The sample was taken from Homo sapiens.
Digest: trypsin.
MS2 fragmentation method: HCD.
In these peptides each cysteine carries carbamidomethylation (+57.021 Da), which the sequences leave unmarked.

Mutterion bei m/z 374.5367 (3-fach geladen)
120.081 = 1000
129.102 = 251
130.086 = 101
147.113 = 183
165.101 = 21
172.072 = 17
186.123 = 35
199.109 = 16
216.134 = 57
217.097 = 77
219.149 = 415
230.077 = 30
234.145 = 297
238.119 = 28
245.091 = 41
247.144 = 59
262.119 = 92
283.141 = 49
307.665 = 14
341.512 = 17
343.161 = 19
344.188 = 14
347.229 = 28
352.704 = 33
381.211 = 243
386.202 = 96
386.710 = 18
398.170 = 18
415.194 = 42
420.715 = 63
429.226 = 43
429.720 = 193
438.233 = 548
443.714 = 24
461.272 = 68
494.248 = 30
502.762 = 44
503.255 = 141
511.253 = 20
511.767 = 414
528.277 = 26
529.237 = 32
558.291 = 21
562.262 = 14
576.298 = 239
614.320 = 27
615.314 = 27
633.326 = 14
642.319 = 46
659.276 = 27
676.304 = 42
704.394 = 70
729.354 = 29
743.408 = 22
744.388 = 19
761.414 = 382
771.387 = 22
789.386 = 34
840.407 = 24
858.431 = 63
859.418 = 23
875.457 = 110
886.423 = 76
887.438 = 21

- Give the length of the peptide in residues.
  Residues: 10.

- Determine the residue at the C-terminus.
  It is lysine (K).

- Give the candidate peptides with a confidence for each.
    VFNGKDNISK	very strong, 99%

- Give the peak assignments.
  immonium F (120.081), y1-H2O (129.102), y1-NH3 (130.086), y1 (147.113), int NG (172.072), int GK (186.123), y2-H2O (216.134), a2 (219.149), int DN (230.077), y2 (234.145), b2 (247.144), int FN (262.119), y9^3+ (341.512), int DNI (343.161), y6-NH3^2+ (344.188), y3 (347.229), y6^2+ (352.704), y7^2+ (381.211), int NGKD (415.194), y8-H2O^2+ (429.226), y8-NH3^2+ (429.720), y8^2+ (438.233), y4 (461.272), y9-H2O^2+ (502.762), y9-NH3^2+ (503.255), y9^2+ (511.767), y5-H2O (558.291), y5 (576.298), y6 (704.394), y7-H2O (743.408), y7-NH3 (744.388), y7 (761.414), y8-NH3 (858.431), y8 (875.457)